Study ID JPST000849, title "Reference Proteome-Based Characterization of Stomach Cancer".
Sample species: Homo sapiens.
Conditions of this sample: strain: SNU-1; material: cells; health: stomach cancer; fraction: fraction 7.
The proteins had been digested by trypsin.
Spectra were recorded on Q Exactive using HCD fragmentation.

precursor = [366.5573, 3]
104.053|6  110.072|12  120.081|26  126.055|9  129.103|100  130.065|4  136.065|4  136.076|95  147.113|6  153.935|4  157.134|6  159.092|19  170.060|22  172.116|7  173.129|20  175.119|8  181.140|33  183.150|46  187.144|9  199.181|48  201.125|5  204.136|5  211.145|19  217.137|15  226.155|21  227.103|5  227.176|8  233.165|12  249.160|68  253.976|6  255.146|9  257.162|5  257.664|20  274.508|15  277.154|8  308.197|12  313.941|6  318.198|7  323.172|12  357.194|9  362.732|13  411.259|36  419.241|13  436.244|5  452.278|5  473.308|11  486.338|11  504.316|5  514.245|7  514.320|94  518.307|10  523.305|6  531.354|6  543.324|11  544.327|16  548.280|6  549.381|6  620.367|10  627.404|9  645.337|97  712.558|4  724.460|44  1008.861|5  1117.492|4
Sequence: YIPPIPVHR[+6.0201]
Est. probability: 0.99
Chemical formula: C47[13C]6H82N14O11
Precursor error: +1.1 ppm
Source protein: General transcription factor 3C polypeptide 1 (GTF3C1, Q12789)
Position in protein: 888-896
Measured neutral mass: 1096.650 Da
Order taken from the database: Y1-I2, P6-V7
Peak identities: 110.072 imm H; 136.076 imm Y; 181.140 y1; 249.160 a2; 257.664 y4²⁺; 274.508 y7³⁺; 277.154 b2; 308.197 IPP internal; 318.198 y2; 362.732 y6²⁺; 411.259 y7²⁺; 504.316 PPIPV internal; 514.320 y4; 544.327 PIPVH internal; 627.404 y5; 724.460 y6